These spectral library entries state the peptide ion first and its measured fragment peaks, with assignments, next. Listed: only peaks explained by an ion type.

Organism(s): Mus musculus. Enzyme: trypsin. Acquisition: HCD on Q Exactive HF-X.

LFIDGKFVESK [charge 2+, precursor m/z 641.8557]
[
120.081 = 537 (Imm-F)
129.102 = 489 (y1-H2O)
130.087 = 136 (y1-NH3)
147.113 = 230 (y1)
233.165 = 999 (a2)
234.145 = 257 (y2)
261.159 = 580 (b2)
363.188 = 73 (y3)
455.237 = 104 (y8²⁺)
462.257 = 81 (y4)
489.267 = 62 (b4)
502.768 = 63 (y9-H2O²⁺)
511.778 = 191 (y9²⁺)
585.313 = 157 (y10²⁺)
609.322 = 143 (y5)
794.438 = 210 (y7)
909.471 = 361 (y8)
1022.547 = 270 (y9)
]
Match confidence: 99%

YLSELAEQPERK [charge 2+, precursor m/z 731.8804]
[
102.055 = 178 (Imm-E)
129.102 = 954 (y1-H2O)
130.086 = 342 (y1-NH3)
136.076 = 742 (Imm-Y)
147.113 = 522 (y1)
201.123 = 232 (internal LS)
217.081 = 279 (internal SE)
226.118 = 222 (internal QP)
249.159 = 999 (a2)
277.154 = 366 (b2)
303.212 = 115 (y2)
330.165 = 183 (internal LSE)
346.175 = 132 (b3-H2O)
529.313 = 572 (y4)
593.808 = 457 (y10²⁺)
657.367 = 305 (y5)
786.418 = 423 (y6)
857.447 = 839 (y7)
970.525 = 380 (y8)
1099.560 = 169 (y9)
1186.608 = 836 (y10)
]
Match confidence: 99%